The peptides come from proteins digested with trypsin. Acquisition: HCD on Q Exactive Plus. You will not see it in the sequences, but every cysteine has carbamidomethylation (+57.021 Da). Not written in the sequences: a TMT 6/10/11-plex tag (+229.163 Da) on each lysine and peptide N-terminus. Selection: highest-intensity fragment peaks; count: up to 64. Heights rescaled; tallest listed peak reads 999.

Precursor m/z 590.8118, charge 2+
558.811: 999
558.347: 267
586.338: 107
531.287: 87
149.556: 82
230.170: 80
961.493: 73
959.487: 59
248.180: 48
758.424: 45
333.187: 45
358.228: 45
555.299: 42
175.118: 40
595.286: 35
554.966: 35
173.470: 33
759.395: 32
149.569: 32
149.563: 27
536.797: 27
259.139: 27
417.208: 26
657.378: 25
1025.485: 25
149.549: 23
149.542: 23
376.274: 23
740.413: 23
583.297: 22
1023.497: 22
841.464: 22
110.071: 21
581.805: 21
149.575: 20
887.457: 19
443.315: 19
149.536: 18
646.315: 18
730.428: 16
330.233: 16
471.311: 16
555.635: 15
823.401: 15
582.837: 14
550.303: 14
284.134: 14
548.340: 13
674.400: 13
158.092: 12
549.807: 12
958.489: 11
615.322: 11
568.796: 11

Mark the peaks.
y1 +R: 175.118
y5: 595.286
y7 +ID: 823.401
b1 +Q: 358.228
b2 +I: 471.311
b3 +D: 586.338
b4 +A: 657.378
b5 +T: 758.424
y1-17: 158.092
y2-17: 259.139
y5-64: 531.287
y6-64: 646.315
y7-64: 759.395
b5-18: 740.413
b6-64: 841.464
a1: 330.233
a2: 443.315
a3: 558.347
a5: 730.428
parent-64^2+: 558.811
parent-18^2+: 581.805
whole tag: 230.170

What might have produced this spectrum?
QIDATM(ox)TR
How sure: 99%